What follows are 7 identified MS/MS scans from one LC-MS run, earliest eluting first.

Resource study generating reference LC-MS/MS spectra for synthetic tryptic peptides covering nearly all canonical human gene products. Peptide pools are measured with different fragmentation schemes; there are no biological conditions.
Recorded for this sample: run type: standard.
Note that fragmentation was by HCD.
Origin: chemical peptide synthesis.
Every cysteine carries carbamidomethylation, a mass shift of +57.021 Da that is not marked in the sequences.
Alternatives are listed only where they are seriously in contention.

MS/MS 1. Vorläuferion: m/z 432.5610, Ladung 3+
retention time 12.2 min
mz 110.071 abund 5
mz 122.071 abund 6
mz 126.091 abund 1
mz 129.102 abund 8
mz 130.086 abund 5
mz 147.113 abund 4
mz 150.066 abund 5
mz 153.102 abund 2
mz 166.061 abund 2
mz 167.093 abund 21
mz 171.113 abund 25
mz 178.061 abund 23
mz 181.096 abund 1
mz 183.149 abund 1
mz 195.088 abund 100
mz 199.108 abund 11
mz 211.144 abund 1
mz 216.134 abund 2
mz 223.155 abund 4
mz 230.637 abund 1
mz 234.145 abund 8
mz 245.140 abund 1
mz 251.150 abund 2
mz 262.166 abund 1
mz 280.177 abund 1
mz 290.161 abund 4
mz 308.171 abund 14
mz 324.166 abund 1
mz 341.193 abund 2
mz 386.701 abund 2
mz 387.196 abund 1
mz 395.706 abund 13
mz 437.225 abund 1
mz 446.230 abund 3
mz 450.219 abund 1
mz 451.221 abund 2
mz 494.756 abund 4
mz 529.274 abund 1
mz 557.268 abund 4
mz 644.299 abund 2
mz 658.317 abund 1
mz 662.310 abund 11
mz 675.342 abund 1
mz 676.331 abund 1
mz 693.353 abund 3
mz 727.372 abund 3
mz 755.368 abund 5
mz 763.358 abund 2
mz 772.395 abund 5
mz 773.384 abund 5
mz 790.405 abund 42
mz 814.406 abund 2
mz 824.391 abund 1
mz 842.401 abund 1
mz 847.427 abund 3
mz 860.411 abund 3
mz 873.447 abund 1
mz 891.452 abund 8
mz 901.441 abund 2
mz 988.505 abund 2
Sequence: GHIPTPSRSESK (confidence 0.99)
Modifications: none; Error: -1.4 ppm; Share of listed intensity explained: 80%
Matched peaks: 147.113 (y1) | 234.145 (y2) | 450.219 (y4) | 693.353 (y6) | 790.405 (y7) | 395.706 (y7^2) | 891.452 (y8) | 446.230 (y8^2) | 988.505 (y9) | 494.756 (y9^2) | 195.088 (b2) | 308.171 (b3) | 129.102 (y1-H2O) | 130.086 (y1-NH3) | 216.134 (y2-H2O) | 675.342 (y6-H2O) | 676.331 (y6-NH3) | 772.395 (y7-H2O) | 773.384 (y7-NH3) | 386.701 (y7-H2O^2) | 387.196 (y7-NH3^2) | 873.447 (y8-H2O) | 437.225 (y8-H2O^2) | 290.161 (b3-H2O) | 167.093 (a2) | 280.177 (a3) | 171.113 (internal PT-CO) | 181.096 (internal PT-H2O) | 183.149 (internal IP-CO) | 199.108 (internal PT) | 211.144 (internal IP) | 223.155 (internal HI-CO) | 251.150 (internal HI) | 341.193 (internal PSR) | 557.268 (internal PSRSE) | 644.299 (internal PSRSES) | 110.071 (immonium H)

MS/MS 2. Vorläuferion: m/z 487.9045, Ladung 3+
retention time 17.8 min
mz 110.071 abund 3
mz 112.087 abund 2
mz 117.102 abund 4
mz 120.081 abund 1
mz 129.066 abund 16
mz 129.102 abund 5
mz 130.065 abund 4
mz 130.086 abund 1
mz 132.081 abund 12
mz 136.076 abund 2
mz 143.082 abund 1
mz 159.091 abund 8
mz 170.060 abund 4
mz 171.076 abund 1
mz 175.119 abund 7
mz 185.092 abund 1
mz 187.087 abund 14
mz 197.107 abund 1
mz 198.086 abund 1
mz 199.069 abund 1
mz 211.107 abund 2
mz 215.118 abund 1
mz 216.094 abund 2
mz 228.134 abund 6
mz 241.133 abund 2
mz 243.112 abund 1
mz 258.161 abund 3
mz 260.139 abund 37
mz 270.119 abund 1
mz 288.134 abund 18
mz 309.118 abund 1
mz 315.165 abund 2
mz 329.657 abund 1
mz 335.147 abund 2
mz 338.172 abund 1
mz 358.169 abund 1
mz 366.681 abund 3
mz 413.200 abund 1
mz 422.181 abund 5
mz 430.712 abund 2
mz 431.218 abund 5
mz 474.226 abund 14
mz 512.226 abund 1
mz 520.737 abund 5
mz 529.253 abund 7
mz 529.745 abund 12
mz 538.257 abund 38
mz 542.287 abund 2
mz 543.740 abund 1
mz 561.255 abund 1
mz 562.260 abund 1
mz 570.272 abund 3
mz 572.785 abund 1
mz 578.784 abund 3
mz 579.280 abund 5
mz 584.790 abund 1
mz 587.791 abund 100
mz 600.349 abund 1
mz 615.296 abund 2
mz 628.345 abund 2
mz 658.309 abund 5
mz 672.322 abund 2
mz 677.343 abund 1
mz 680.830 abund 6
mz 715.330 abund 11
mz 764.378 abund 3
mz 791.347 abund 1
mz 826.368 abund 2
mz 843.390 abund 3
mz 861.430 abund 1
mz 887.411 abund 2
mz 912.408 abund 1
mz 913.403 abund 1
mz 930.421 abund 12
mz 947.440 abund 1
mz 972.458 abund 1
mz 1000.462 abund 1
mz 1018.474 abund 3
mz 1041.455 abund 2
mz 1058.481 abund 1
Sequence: TWVQSQGPRSCR (confidence 0.99)
Modifications: only the fixed ones; Error: -1.8 ppm; Share of listed intensity explained: 71%
Matched peaks: 175.119 (y1) | 335.147 (y2) | 422.181 (y3) | 338.172 (y5^2) | 366.681 (y6^2) | 430.712 (y7^2) | 947.440 (y8) | 474.226 (y8^2) | 538.257 (y9^2) | 587.791 (y10^2) | 680.830 (y11^2) | 288.134 (b2) | 561.255 (y4-NH3) | 658.309 (y5-NH3) | 329.657 (y5-NH3^2) | 715.330 (y6-NH3) | 358.169 (y6-NH3^2) | 843.390 (y7-NH3) | 930.421 (y8-NH3) | 1058.481 (y9-NH3) | 529.253 (y9-H2O^2) | 529.745 (y9-NH3^2) | 578.784 (y10-H2O^2) | 579.280 (y10-NH3^2) | 672.322 (y11-NH3^2) | 260.139 (a2) | 228.134 (internal VQ) | 315.165 (internal VQS) | 112.087 (immonium R-NH3) | 159.091 (immonium W)

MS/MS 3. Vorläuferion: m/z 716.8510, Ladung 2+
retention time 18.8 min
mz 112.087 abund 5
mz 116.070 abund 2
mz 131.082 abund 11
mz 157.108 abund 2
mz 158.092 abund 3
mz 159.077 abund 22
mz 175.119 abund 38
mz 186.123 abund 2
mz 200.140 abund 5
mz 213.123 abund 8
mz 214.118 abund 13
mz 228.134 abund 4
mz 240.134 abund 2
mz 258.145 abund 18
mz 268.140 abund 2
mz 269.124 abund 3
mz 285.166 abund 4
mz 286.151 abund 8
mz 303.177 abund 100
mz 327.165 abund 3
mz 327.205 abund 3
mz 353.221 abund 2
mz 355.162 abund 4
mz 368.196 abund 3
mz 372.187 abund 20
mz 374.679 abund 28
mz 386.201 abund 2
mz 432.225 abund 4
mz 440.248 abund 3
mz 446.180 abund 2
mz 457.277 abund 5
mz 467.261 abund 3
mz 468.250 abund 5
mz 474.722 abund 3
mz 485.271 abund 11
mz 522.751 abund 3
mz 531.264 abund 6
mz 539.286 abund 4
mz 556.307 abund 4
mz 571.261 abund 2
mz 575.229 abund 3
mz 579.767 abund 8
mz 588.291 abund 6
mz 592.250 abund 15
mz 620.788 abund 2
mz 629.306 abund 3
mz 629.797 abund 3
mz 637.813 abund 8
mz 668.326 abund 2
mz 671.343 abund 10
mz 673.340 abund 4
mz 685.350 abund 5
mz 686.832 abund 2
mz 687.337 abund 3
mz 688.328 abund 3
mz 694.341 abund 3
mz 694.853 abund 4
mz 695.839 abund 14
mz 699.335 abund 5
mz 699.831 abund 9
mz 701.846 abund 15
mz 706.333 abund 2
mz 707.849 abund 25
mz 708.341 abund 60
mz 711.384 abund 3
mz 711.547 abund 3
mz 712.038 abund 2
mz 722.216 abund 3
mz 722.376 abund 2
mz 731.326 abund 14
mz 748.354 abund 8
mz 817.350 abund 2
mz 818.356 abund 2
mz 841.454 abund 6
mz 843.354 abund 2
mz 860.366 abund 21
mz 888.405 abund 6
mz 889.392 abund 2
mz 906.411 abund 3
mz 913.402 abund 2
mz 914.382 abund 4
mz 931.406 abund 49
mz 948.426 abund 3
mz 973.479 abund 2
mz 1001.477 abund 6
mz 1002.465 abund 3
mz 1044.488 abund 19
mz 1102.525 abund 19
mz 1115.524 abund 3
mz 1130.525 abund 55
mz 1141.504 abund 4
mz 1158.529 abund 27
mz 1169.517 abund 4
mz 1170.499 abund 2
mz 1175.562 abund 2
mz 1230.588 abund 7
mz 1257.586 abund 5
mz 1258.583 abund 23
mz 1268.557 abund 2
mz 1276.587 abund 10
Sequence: SAVNLAERCEQR (confidence 0.99)
Modifications: only the fixed ones; Error: -1.0 ppm; Share of listed intensity explained: 79%
Matched peaks: 175.119 (y1) | 303.177 (y2) | 432.225 (y3) | 592.250 (y4) | 748.354 (y5) | 948.426 (y7) | 474.722 (y7^2) | 531.264 (y8^2) | 1175.562 (y9) | 588.291 (y9^2) | 637.813 (y10^2) | 673.340 (y11^2) | 159.077 (b2) | 258.145 (b3) | 372.187 (b4) | 485.271 (b5) | 556.307 (b6) | 685.350 (b7) | 841.454 (b8) | 1001.477 (b9) | 1130.525 (b10) | 1258.583 (b11) | 629.797 (b11^2) | 157.108 (y1-H2O) | 158.092 (y1-NH3) | 285.166 (y2-H2O) | 286.151 (y2-NH3) | 575.229 (y4-NH3) | 731.326 (y5-NH3) | 860.366 (y6-NH3) | 931.406 (y7-NH3) | 1044.488 (y8-NH3) | 522.751 (y8-NH3^2) | 1158.529 (y9-NH3) | 579.767 (y9-NH3^2) | 1257.586 (y10-NH3) | 629.306 (y10-NH3^2) | 240.134 (b3-H2O) | 355.162 (b4-NH3) | 467.261 (b5-H2O) | 468.250 (b5-NH3) | 539.286 (b6-NH3) | 668.326 (b7-NH3) | 620.788 (b11-H2O^2) | 131.082 (a2) | 457.277 (a5) | 1102.525 (a10) | 1230.588 (a11) | 707.849 (parent-H2O^2) | 708.341 (parent-NH3^2) | 186.123 (internal VN-CO) | 200.140 (internal NL-CO) | 214.118 (internal VN) | 228.134 (internal NL) | 327.205 (internal VNL) | 446.180 (internal ERC) | 112.087 (immonium R-NH3)

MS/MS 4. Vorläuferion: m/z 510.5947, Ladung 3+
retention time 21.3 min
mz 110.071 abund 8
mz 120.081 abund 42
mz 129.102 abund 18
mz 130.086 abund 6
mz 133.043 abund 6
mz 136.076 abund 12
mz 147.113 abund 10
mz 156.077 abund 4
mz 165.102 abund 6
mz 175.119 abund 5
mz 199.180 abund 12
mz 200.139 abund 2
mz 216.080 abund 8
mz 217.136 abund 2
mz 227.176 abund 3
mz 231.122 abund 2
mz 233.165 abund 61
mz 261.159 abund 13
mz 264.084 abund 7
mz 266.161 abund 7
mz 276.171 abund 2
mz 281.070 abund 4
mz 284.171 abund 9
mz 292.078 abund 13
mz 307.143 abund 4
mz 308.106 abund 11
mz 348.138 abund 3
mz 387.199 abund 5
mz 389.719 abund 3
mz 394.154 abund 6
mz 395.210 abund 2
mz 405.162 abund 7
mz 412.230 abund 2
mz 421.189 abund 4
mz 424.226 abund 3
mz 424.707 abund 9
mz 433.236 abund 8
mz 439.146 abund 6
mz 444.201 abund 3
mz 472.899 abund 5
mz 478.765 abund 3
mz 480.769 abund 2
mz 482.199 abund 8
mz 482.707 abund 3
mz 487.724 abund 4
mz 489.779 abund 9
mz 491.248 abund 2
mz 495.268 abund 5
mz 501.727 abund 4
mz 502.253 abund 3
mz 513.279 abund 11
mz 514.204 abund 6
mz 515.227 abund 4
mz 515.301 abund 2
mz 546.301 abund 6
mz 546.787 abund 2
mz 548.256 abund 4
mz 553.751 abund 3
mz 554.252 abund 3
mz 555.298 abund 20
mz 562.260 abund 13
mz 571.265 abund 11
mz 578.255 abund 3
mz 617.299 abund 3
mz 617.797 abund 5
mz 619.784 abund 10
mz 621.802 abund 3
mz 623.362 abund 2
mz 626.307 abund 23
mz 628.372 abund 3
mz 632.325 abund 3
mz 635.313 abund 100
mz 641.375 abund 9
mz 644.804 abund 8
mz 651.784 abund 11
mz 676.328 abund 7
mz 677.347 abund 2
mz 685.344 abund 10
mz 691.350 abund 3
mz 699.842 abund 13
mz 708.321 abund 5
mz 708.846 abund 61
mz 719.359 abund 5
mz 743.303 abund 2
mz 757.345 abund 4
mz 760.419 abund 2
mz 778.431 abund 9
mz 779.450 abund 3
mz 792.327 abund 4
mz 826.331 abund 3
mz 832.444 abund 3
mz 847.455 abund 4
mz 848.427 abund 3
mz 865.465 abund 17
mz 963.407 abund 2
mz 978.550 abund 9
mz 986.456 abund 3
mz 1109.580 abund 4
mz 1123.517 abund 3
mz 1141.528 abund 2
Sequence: LFCMLSHKTQHK (confidence 0.99)
Modifications: only the fixed ones; Error: -1.3 ppm; Share of listed intensity explained: 66%
Matched peaks: 147.113 (y1) | 284.171 (y2) | 412.230 (y3) | 513.279 (y4) | 641.375 (y5) | 778.431 (y6) | 389.719 (y6^2) | 865.465 (y7) | 433.236 (y7^2) | 978.550 (y8) | 489.779 (y8^2) | 1109.580 (y9) | 555.298 (y9^2) | 635.313 (y10^2) | 708.846 (y11^2) | 472.899 (y11^3) | 261.159 (b2) | 421.189 (b3) | 129.102 (y1-H2O) | 130.086 (y1-NH3) | 266.161 (y2-H2O) | 495.268 (y4-H2O) | 623.362 (y5-H2O) | 760.419 (y6-H2O) | 847.455 (y7-H2O) | 424.226 (y7-H2O^2) | 480.769 (y8-H2O^2) | 546.787 (y9-NH3^2) | 626.307 (y10-H2O^2) | 699.842 (y11-H2O^2) | 233.165 (a2) | 264.084 (internal CM-CO) | 292.078 (internal CM) | 308.106 (internal FC) | 405.162 (internal CML) | 439.146 (internal FCM) | 110.071 (immonium H) | 120.081 (immonium F) | 133.043 (immonium C(cam))

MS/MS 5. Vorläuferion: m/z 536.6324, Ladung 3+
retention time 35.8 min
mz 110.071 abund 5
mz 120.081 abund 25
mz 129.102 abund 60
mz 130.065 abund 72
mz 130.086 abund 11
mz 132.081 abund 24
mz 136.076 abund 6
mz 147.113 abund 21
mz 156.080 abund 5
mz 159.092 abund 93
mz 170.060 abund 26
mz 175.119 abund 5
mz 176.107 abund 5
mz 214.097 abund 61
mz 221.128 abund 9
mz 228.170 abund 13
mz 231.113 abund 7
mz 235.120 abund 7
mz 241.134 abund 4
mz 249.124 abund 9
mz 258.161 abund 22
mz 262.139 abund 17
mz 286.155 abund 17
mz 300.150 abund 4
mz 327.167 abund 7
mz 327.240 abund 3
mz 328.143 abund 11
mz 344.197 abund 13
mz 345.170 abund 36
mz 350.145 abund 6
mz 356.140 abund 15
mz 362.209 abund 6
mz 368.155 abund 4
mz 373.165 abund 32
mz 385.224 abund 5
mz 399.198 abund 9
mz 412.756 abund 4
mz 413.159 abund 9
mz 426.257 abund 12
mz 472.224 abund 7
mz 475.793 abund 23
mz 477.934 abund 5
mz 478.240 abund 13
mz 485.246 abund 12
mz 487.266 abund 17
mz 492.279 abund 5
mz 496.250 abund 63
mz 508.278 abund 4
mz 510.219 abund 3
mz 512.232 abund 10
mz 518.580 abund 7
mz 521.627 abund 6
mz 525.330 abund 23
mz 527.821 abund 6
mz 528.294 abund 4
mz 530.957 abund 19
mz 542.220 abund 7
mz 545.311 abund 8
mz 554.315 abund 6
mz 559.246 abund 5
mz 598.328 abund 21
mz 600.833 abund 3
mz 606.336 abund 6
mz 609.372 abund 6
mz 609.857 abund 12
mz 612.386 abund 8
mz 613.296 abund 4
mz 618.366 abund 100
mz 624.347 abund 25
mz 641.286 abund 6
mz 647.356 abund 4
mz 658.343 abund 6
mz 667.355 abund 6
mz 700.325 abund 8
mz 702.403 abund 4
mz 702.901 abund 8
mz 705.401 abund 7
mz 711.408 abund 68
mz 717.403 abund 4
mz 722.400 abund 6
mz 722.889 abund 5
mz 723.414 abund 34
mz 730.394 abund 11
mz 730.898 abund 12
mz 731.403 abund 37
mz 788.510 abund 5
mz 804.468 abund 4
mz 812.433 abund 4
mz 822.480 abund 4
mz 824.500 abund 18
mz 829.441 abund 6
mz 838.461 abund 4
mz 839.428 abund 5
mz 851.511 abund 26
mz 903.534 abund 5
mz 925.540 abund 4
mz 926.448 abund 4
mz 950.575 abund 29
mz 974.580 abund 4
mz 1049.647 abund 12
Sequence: WWWVVKVKPHDK (confidence 0.99)
Modifications: none; Error: -1.2 ppm; Share of listed intensity explained: 56%
Matched peaks: 147.113 (y1) | 262.139 (y2) | 399.198 (y3) | 496.250 (y4) | 624.347 (y5) | 723.414 (y6) | 362.209 (y6^2) | 851.511 (y7) | 426.257 (y7^2) | 950.575 (y8) | 475.793 (y8^2) | 1049.647 (y9) | 525.330 (y9^2) | 618.366 (y10^2) | 711.408 (y11^2) | 373.165 (b2) | 559.246 (b3) | 129.102 (y1-H2O) | 130.086 (y1-NH3) | 478.240 (y4-H2O) | 606.336 (y5-H2O) | 705.401 (y6-H2O) | 609.857 (y10-NH3^2) | 702.403 (y11-H2O^2) | 345.170 (a2) | 530.957 (parent-NH3^3) | 228.170 (internal VK) | 235.120 (internal PH) | 258.161 (internal WV-CO) | 286.155 (internal WV) | 327.240 (internal VVK) | 350.145 (internal PHD) | 385.224 (internal WVV) | 110.071 (immonium H) | 159.092 (immonium W)

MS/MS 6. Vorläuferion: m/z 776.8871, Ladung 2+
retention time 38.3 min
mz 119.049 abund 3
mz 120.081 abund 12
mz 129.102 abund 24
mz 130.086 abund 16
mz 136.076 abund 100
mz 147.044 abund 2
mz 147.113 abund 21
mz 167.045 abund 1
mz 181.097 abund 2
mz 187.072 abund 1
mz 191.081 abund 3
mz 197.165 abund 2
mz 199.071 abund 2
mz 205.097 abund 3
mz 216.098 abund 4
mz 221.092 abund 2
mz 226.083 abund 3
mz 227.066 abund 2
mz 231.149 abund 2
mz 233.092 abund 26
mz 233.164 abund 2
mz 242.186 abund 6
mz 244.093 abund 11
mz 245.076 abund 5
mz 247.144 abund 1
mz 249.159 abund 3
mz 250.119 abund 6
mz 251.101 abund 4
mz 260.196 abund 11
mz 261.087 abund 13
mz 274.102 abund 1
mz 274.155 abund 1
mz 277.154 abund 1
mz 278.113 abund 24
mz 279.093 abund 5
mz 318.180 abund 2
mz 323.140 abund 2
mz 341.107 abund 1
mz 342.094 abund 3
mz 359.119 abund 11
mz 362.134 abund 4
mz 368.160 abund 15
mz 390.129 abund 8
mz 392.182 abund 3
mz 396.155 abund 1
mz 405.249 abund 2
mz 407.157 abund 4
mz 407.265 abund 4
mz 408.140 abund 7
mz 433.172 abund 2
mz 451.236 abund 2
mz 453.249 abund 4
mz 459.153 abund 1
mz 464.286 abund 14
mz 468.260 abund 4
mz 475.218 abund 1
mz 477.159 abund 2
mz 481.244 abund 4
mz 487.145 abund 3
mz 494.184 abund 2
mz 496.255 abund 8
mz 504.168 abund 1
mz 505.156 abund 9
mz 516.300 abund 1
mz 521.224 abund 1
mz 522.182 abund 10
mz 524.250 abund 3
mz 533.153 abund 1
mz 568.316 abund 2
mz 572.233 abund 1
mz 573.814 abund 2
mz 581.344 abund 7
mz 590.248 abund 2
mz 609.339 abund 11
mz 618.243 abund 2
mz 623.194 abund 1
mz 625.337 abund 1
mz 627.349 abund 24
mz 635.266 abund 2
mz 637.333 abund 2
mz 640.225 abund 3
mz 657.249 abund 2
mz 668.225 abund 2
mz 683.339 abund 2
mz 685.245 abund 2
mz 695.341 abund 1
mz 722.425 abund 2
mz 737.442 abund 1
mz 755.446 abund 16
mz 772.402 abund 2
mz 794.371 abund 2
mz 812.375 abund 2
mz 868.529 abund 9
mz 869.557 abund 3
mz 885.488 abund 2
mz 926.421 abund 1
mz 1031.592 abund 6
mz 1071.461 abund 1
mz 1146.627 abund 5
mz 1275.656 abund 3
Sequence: YNEDYLKYGFIK (confidence 0.99)
Modifications: none; Error: -0.8 ppm; Share of listed intensity explained: 76%
Matched peaks: 147.113 (y1) | 260.196 (y2) | 407.265 (y3) | 464.286 (y4) | 627.349 (y5) | 755.446 (y6) | 868.529 (y7) | 1031.592 (y8) | 516.300 (y8^2) | 1146.627 (y9) | 573.814 (y9^2) | 1275.656 (y10) | 278.113 (b2) | 407.157 (b3) | 522.182 (b4) | 685.245 (b5) | 926.421 (b7) | 129.102 (y1-H2O) | 130.086 (y1-NH3) | 242.186 (y2-H2O) | 261.087 (b2-NH3) | 390.129 (b3-NH3) | 504.168 (b4-H2O) | 505.156 (b4-NH3) | 668.225 (b5-NH3) | 250.119 (a2) | 494.184 (a4) | 657.249 (a5) | 205.097 (internal GF) | 216.098 (internal NE-CO) | 221.092 (internal YG) | 226.083 (internal NE-H2O) | 227.066 (internal ED-H2O) | 244.093 (internal NE) | 245.076 (internal ED) | 249.159 (internal YL-CO) | 277.154 (internal YL) | 318.180 (internal GFI) | 341.107 (internal NED-H2O) | 359.119 (internal NED) | 368.160 (internal YGF) | 392.182 (internal DYL) | 405.249 (internal YLK) | 408.140 (internal EDY) | 481.244 (internal YGFI) | 496.255 (internal KYGF) | 521.224 (internal EDYL) | 568.316 (internal YLKY) | 120.081 (immonium F) | 136.076 (immonium Y)

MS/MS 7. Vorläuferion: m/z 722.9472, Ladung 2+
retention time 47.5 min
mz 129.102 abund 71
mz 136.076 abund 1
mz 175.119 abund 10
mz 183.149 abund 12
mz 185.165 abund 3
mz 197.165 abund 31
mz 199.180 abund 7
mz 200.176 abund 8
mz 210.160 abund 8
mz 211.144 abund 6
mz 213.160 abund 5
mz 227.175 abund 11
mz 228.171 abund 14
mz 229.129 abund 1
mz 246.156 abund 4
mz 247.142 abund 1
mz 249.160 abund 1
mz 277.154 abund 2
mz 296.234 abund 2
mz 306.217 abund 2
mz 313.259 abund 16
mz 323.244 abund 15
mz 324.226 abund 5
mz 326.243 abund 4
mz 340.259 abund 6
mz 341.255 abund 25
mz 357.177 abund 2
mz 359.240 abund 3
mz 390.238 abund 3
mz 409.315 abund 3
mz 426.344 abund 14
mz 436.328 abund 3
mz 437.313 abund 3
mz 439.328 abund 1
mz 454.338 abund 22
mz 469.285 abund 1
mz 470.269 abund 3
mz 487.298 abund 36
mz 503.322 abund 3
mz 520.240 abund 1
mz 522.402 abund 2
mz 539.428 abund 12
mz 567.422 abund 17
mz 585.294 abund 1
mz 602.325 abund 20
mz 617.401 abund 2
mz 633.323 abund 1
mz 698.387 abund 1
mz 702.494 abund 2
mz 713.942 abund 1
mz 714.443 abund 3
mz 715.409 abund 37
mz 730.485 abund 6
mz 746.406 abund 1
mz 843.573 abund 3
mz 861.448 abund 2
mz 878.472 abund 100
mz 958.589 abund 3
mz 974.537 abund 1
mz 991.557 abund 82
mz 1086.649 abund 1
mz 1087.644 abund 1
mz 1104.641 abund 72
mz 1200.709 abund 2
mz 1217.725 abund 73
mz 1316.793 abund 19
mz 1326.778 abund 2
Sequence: KVILLYLDQLAR (confidence 0.99)
Modifications: none; Error: -1.0 ppm; Share of listed intensity explained: 84%
Matched peaks: 175.119 (y1) | 246.156 (y2) | 359.240 (y3) | 487.298 (y4) | 602.325 (y5) | 715.409 (y6) | 878.472 (y7) | 991.557 (y8) | 1104.641 (y9) | 1217.725 (y10) | 1316.793 (y11) | 228.171 (b2) | 341.255 (b3) | 454.338 (b4) | 567.422 (b5) | 730.485 (b6) | 843.573 (b7) | 958.589 (b8) | 1086.649 (b9) | 229.129 (y2-NH3) | 469.285 (y4-H2O) | 470.269 (y4-NH3) | 585.294 (y5-NH3) | 698.387 (y6-NH3) | 861.448 (y7-NH3) | 974.537 (y8-NH3) | 210.160 (b2-H2O) | 211.144 (b2-NH3) | 323.244 (b3-H2O) | 324.226 (b3-NH3) | 436.328 (b4-H2O) | 437.313 (b4-NH3) | 200.176 (a2) | 313.259 (a3) | 426.344 (a4) | 539.428 (a5) | 702.494 (a6) | 713.942 (parent-H2O^2) | 185.165 (internal VI-CO) | 199.180 (internal IL-CO) | 213.160 (internal VI) | 227.175 (internal IL) | 249.160 (internal LY-CO) | 277.154 (internal LY) | 326.243 (internal VIL) | 340.259 (internal ILL) | 357.177 (internal LDQ) | 390.238 (internal LLY) | 439.328 (internal VILL) | 503.322 (internal ILLY) | 520.240 (internal YLDQ) | 136.076 (immonium Y) | 1087.644 (b9+i)